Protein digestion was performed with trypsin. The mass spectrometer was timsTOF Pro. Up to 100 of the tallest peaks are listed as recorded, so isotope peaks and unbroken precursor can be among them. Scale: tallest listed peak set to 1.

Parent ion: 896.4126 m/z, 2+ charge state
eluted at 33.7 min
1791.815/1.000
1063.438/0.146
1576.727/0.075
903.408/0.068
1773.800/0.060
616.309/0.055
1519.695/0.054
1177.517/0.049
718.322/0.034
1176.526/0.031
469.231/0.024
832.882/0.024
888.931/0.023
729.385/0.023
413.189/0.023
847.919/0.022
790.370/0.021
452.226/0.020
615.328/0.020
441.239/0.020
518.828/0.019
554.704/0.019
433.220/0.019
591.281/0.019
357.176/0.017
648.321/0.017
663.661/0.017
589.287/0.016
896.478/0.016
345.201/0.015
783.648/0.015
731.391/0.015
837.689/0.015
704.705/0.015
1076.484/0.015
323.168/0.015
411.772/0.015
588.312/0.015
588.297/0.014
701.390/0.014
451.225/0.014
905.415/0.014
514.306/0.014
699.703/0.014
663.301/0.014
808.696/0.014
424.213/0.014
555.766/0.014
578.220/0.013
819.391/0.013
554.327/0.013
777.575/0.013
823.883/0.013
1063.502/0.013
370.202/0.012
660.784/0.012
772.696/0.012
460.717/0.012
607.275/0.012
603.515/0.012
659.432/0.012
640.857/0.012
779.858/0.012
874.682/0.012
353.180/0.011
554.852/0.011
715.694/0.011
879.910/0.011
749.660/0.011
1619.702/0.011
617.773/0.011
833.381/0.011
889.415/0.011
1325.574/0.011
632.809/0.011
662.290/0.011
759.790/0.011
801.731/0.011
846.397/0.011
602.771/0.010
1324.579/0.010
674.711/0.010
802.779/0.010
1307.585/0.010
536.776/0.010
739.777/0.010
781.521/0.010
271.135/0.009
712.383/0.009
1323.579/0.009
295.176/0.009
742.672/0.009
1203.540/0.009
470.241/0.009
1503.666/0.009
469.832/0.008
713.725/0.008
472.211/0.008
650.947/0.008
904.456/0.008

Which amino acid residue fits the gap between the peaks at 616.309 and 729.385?
Measured gap 113.076 versus residue mass 113.084: a match to leucine or isoleucine (L/I).

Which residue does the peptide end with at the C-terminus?
Arginine, symbol R.

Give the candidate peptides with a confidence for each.
AGSGPVFLC[Carbamidomethyl]GQEHYNR
Chance of being right: 0.99

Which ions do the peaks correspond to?
- b6-H2O, 451.23
- y3, 452.23
- a7, 588.31
- y4, 589.29
- b7, 616.31
- y10²⁺, 662.29
- y5, 718.32
- b8, 729.39
- y13-H2O²⁺, 779.86
- y14-NH3²⁺, 823.88
- y6, 846.40
- b9, 889.42
- y7, 903.41
- y8, 1063.44
- y9, 1176.53
- b12, 1203.54
- y10, 1323.58
- y10 isotope, 1324.58
- y10 2nd isotope, 1325.57
- b14, 1503.67
- y12, 1519.70
- y13, 1576.73
- p, 1791.82

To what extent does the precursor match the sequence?
We calculate m/z 896.4152, so the error is -2.9 ppm.

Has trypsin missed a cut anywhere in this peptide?
Missed cleavages: none.

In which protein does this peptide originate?
Nucleoplasmin-2 (NPM2, D2DSG3), residues 107 to 122.

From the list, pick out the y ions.
y3, y4, y5, y6, y7, y8, y9, y10, y12 and y13.